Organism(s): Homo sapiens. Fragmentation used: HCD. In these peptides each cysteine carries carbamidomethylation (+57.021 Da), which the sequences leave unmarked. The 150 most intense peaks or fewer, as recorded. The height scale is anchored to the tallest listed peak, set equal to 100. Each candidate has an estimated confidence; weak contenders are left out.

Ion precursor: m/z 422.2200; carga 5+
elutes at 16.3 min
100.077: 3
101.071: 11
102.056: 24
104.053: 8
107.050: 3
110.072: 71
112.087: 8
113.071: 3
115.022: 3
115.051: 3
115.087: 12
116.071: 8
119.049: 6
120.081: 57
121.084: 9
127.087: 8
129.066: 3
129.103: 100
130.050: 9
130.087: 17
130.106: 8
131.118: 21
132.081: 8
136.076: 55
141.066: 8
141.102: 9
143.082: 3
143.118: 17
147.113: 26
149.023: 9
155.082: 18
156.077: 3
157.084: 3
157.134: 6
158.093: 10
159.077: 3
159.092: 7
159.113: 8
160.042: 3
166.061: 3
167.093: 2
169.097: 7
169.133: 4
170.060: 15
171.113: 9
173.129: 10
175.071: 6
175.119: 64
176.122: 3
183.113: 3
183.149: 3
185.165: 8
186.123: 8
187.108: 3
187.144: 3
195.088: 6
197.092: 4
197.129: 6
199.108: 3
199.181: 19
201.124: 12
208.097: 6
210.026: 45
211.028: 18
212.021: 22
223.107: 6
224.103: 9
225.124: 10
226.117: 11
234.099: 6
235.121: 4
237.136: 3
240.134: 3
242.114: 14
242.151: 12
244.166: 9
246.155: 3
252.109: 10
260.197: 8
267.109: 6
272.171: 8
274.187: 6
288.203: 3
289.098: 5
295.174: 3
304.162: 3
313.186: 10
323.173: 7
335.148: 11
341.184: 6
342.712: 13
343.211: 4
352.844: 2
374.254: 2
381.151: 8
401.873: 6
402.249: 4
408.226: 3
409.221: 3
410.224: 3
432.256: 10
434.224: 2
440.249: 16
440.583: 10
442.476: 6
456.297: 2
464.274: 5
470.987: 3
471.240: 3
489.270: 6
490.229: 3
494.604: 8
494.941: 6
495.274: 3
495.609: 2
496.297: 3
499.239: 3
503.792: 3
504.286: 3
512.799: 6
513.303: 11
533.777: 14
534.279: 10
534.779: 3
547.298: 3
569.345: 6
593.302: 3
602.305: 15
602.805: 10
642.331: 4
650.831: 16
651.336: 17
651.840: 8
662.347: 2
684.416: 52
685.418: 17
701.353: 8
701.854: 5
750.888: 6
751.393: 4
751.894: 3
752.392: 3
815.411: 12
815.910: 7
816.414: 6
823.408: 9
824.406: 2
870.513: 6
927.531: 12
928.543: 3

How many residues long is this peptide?
Peptide length = 19 residues.

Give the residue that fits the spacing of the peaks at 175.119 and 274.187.
Observed 99.068, residue mass 99.068, matched to valine (V).

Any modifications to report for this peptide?
No reportable modification.

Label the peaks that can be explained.
175.119 y1, 274.187 y2, 432.256 y4, 823.408 y7, 533.777 y9 2+, 602.305 y10 2+, 401.873 y10 3+, 650.831 y11 2+, 434.224 y11 3+, 701.353 y12 2+, 750.888 y13 2+, 815.411 y14 2+, 304.162 b6 2+, 158.093 y1-NH3, 343.211 y3-H2O, 593.302 y10-H2O 2+, 199.181 a2, 252.109 GGH internal, 381.151 GGHE internal, 102.056 immonium E, 104.053 immonium M, 110.072 immonium H, 112.087 immonium R-NH3, 136.076 immonium Y, 176.122 y1 isotope, 534.279 y9 2+ isotope, 534.779 y9 2+ 2nd isotope, 602.805 y10 2+ isotope, 651.336 y11 2+ isotope, 651.840 y11 2+ 2nd isotope, 701.854 y12 2+ isotope, 751.393 y13 2+ isotope, 751.894 y13 2+ 2nd isotope, 752.392 y13 2+ 3rd isotope, 815.910 y14 2+ isotope, 816.414 y14 2+ 2nd isotope, 824.406 y7 isotope

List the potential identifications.
IIGGHEVTPHSRPYMASVR - high

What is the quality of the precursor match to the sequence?
Taking 422.2231 as the calculated m/z, the error equals -7.4 ppm.

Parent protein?
Serine protease 57 (PRSS57, Q6UWY2), residues 34 to 52.

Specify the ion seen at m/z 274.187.
mz=274.187; ion=y2; description=the last 2 residues (VR), charge 1+